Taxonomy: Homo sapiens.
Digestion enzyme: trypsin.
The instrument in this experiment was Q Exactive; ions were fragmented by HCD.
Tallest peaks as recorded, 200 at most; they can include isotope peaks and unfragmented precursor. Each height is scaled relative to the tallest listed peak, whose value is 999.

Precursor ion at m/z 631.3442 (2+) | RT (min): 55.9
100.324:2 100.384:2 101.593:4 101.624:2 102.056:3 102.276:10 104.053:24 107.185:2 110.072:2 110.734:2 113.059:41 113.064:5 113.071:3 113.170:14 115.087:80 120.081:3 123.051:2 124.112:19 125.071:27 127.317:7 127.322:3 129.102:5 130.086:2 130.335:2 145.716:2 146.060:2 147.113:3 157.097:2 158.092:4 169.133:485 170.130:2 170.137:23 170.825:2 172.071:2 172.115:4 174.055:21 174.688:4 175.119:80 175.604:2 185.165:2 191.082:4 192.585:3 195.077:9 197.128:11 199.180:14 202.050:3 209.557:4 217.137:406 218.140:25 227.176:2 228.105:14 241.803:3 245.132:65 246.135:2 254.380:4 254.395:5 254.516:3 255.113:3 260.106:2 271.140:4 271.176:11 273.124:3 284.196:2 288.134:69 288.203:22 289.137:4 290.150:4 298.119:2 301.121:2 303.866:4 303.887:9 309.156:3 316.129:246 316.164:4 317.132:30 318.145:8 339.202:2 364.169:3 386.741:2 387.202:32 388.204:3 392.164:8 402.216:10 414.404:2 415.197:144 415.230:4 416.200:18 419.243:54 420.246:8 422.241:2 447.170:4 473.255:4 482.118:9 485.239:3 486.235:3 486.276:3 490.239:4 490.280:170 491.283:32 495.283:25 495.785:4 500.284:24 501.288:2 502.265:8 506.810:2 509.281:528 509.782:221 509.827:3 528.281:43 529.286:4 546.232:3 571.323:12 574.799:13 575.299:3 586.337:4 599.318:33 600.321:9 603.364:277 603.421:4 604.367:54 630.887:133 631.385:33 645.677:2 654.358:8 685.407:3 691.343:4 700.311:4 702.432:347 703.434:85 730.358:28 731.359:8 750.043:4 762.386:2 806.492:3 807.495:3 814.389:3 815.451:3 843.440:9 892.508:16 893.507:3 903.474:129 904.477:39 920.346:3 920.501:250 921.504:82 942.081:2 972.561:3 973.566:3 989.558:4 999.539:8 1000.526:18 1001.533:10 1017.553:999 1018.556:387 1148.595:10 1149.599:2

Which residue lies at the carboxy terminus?
R, arginine.

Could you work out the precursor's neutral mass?
By the relation M = (m/z − 1.00728) × 2, M is 1260.674 Da.

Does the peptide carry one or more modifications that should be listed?
Yes, it bears dioxidation on W4.

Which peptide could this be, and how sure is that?
#1 LMPW(+31.99)VLAMIR, probability 90%

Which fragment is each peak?
175.119 -> y(1)+; 288.203 -> y(2)+; 419.243 -> y(3)+; 490.280 -> y(4)+; 603.364 -> y(5)+; 702.432 -> y(6)+; 920.501 -> y(7)+; 1017.553 -> y(8)+; 509.281 -> y(8)++; 1148.595 -> y(9)+; 574.799 -> y(9)++; 245.132 -> b(2)+; 843.440 -> b(7)+; 158.092 -> y(1)-NH3+; 271.176 -> y(2)-NH3+; 402.216 -> y(3)-NH3+; 473.255 -> y(4)-NH3+; 586.337 -> y(5)-NH3+; 685.407 -> y(6)-NH3+; 903.474 -> y(7)-NH3+; 1000.526 -> y(8)-NH3+; 217.137 -> a(2)+; 815.451 -> a(7)+; 284.196 -> VLA internal; 288.134 -> PW(+31.99)-CO internal; 290.150 -> W(+31.99)V-CO internal; 316.129 -> PW(+31.99) internal; 318.145 -> W(+31.99)V internal; 415.197 -> PW(+31.99)V internal; 447.170 -> MPW(+31.99) internal; 502.265 -> W(+31.99)VLA internal; 528.281 -> PW(+31.99)VL internal; 599.318 -> PW(+31.99)VLA internal; 730.358 -> PW(+31.99)VLAM internal; 104.053 -> imm(M); 218.140 -> a(2)+ M+1; 246.135 -> b(2)+ M+1; 289.137 -> PW(+31.99)-CO internal M+1; 317.132 -> PW(+31.99) internal M+1; 416.200 -> PW(+31.99)V internal M+1; 420.246 -> y(3)+ M+1; 491.283 -> y(4)+ M+1; 509.782 -> y(8)++ M+1; 529.286 -> PW(+31.99)VL internal M+1; 575.299 -> y(9)++ M+1; 600.321 -> PW(+31.99)VLA internal M+1; 604.367 -> y(5)+ M+1; 703.434 -> y(6)+ M+1; 731.359 -> PW(+31.99)VLAM internal M+1; 904.477 -> y(7)-NH3+ M+1; 921.504 -> y(7)+ M+1; 1001.533 -> y(8)-NH3+ M+1; 1018.556 -> y(8)+ M+1; 1149.599 -> y(9)+ M+1

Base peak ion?
m/z 1017.553 corresponds to y(8)+, i.e. the last 8 residues (PWVLAMIR), charge 1+.

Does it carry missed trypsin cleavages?
No, none.